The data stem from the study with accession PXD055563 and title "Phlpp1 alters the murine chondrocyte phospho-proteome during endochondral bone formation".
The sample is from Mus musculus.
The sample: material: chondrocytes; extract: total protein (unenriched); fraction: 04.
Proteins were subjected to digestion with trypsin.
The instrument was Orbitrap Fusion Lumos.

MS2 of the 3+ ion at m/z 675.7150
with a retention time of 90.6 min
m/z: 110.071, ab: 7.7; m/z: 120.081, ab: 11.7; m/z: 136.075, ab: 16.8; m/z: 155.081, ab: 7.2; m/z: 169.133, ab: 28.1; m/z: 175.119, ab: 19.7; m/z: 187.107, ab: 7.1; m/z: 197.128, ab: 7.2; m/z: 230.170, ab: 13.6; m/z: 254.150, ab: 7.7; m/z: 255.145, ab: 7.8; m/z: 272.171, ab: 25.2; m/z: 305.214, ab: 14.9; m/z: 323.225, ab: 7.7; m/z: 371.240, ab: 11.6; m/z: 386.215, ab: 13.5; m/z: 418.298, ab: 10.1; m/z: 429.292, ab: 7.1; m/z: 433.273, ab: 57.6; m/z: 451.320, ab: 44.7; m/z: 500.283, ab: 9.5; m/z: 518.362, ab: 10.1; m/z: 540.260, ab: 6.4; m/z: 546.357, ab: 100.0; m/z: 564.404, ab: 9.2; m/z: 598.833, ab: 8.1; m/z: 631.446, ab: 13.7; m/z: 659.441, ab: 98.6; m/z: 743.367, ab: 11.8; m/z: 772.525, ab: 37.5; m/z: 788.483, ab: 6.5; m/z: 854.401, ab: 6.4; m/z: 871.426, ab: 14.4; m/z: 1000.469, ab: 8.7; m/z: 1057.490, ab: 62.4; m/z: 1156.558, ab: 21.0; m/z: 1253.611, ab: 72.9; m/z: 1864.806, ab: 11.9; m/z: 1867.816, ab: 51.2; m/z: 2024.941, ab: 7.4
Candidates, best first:
1. (tmtpro)-QLLIPVGEQNEEVPR (confident, 99%)
Elemental formula: C83[13C]7H150N22[15N]2O28
Theoretical neutral mass: 2024.1227 Da
Explained intensity: 72%
Bonds covered: 13 of 14
Taxon: Mus musculus
Measured neutral mass: 2024.123 Da
Order not fixed by the main ion series: N10-E11
Peak assignments: 175.119 y1 +R, 272.171 y2 +P, 371.240 y3 +V, 500.283 y4 +E, 743.367 y6 +NE, 871.426 y7 +Q, 1000.469 y8 +E, 1057.490 y9 +G, 1156.558 y10 +V, 1253.611 y11 +P, 433.273 b1 +(tmtpro)-Q, 546.357 b2 +L, 659.441 b3 +L, 772.525 b4 +I, 255.145 y2-NH3, 854.401 y7-NH3, 518.362 a2, 631.446 a3, 169.133 internal PV-CO, 197.128 internal PV, 254.150 internal PVG, 305.214 whole tag